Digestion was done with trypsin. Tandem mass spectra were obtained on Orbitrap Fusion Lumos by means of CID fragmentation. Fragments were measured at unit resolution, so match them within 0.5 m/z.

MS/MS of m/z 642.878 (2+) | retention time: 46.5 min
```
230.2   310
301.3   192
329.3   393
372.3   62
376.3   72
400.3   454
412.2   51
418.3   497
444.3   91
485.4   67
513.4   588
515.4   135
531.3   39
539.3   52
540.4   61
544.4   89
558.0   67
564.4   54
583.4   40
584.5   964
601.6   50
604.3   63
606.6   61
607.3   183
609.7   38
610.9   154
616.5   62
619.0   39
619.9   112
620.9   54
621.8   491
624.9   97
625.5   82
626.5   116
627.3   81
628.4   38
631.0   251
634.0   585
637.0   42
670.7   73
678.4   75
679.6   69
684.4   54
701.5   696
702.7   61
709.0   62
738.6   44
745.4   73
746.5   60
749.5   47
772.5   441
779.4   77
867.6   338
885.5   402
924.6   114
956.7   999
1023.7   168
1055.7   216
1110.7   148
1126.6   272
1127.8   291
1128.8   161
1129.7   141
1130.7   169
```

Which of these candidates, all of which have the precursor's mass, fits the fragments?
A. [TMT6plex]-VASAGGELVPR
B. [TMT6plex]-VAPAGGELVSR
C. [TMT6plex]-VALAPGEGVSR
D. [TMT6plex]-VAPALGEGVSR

Option C. A count of matched b and y ions gives 7 for A, 8 for B, 15 for C and 11 for D.

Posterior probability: 0.99
What each peak is: [(418.3, "y(4)"), (604.3, "y(6)"), (701.5, "y(7)"), (772.5, "y(8)"), (885.5, "y(9)"), (956.7, "y(10)"), (329.3, "b(1)"), (400.3, "b(2)"), (513.4, "b(3)"), (584.5, "b(4)"), (738.6, "b(6)"), (867.6, "b(7)"), (924.6, "b(8)"), (1023.7, "b(9)"), (1110.7, "b(10)"), (684.4, "y(7)-17"), (301.3, "a(1)"), (372.3, "a(2)"), (485.4, "a(3)"), (634.0, "precursor-18(2+)")]